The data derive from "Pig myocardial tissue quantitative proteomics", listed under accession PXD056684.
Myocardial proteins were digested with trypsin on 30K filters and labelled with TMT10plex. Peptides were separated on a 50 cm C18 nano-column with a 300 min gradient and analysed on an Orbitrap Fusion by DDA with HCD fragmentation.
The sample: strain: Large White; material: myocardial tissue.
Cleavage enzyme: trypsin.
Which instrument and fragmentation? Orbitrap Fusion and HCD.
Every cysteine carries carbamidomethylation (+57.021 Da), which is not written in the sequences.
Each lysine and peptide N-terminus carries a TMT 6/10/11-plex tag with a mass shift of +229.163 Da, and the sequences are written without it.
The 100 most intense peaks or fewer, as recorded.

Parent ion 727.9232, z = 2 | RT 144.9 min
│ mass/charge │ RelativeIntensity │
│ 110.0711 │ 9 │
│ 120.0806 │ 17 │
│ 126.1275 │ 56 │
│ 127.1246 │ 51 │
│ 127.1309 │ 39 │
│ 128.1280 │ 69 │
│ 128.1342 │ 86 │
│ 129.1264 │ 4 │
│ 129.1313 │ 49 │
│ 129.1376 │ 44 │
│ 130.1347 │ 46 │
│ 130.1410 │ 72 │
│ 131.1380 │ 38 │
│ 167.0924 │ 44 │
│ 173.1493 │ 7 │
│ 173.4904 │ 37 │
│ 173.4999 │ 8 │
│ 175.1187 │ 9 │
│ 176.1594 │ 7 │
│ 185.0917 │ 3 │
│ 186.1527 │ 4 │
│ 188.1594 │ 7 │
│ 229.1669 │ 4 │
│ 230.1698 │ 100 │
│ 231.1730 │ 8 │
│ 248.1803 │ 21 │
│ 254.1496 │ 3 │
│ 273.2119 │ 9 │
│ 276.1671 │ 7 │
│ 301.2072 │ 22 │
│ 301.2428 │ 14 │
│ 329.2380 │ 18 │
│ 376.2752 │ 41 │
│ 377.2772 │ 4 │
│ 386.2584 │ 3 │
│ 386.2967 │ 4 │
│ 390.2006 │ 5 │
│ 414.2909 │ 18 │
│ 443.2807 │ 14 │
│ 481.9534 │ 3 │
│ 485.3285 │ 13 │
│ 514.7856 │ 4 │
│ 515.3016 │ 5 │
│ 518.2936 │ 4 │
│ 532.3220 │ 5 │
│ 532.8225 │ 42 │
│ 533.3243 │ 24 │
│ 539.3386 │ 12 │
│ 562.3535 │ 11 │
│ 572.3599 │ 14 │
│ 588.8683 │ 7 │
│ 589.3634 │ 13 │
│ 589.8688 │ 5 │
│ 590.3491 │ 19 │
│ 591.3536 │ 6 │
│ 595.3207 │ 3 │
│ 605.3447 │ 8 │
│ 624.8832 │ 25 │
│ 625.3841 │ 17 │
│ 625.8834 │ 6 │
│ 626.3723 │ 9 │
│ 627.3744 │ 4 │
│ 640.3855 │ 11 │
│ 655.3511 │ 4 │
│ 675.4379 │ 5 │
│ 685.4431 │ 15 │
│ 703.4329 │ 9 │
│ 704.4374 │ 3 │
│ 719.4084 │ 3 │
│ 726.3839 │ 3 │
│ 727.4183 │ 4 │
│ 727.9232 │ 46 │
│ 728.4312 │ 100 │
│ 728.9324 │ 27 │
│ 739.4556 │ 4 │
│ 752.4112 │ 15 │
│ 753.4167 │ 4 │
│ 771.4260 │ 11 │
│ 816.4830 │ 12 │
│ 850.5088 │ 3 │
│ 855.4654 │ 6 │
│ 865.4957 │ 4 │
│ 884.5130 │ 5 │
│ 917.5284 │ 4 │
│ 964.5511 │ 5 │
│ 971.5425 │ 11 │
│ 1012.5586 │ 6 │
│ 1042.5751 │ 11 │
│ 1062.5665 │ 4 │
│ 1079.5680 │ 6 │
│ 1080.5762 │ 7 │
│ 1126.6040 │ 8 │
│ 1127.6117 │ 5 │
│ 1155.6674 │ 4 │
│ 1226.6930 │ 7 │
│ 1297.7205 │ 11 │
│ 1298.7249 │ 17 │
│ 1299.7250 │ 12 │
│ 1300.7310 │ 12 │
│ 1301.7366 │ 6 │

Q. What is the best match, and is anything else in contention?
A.
1) VNFIFNDK - 99%

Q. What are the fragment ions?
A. imm(F) (120.0806); reporter ion (126.1275); reporter ion (127.1246); reporter ion (127.1309); reporter ion (128.1280); reporter ion (128.1342); reporter ion (129.1264); reporter ion (129.1313); reporter ion (129.1376); reporter ion (130.1347); reporter ion (130.1410); reporter ion (131.1380); cleaved tag (230.1698); cleaved tag+i (231.1730); a1 (301.2428); b1 (329.2380); y1 (376.2752); y1+i (377.2772); b2 (443.2807); a3 (562.3535); b3 (590.3491); b3+i (591.3536); y3 (605.3447); a4 (675.4379); b4 (703.4329); b4+i (704.4374); parent-NH3(2+) (719.4084); parent(2+) (727.9232); y4 (752.4112); y4+i (753.4167); b5 (850.5088); y5 (865.4957); b6 (964.5511); y6 (1012.5586); b7 (1079.5680); b7+i (1080.5762); y7 (1126.6040); y7+i (1127.6117)